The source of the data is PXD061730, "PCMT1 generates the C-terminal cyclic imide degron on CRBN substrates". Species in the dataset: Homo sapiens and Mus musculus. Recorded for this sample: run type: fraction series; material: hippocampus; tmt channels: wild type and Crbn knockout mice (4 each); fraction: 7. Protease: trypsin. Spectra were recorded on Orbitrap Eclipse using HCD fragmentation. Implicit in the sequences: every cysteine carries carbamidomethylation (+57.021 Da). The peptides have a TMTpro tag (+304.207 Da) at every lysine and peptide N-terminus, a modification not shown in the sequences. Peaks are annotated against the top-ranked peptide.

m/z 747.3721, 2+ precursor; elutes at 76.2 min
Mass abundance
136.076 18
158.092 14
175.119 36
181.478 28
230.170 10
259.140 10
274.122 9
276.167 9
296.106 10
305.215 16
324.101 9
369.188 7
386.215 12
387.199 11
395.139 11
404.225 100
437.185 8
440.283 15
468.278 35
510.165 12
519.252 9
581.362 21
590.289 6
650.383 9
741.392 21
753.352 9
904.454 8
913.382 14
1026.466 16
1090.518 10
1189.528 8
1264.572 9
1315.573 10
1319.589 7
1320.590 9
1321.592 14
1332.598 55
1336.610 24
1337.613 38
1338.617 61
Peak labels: 175.12 y1 +R; 276.17 y2 +T; 404.23 y3 +Q; 519.25 y4 +D; 590.29 y5 +A; 753.35 y6 +Y; 913.38 y7 +C; 1026.47 y8 +I; 468.28 b1 +Y; 581.36 b2 +I; 741.39 b3 +C; 904.45 b4 +Y; 1090.52 b6 +AD; 158.09 y1-NH3; 259.14 y2-NH3; 386.22 y3-H2O; 387.20 y3-NH3; 440.28 a1; 274.12 int(IC); 296.11 int(CY-CO); 324.10 int(CY); 395.14 int(CYA); 437.19 int(ICY); 510.17 int(CYAD); 136.08 imm Y; 305.22 whole tag
Possible sequences:
1) YICYADQTR [0.99]
Mods: only the fixed ones
Molecular formula: C59[13C]7H101N15[15N]2O20S
Error: -0.6 ppm
Matched intensity: 61%
Backbone bonds with an ion: 8 of 8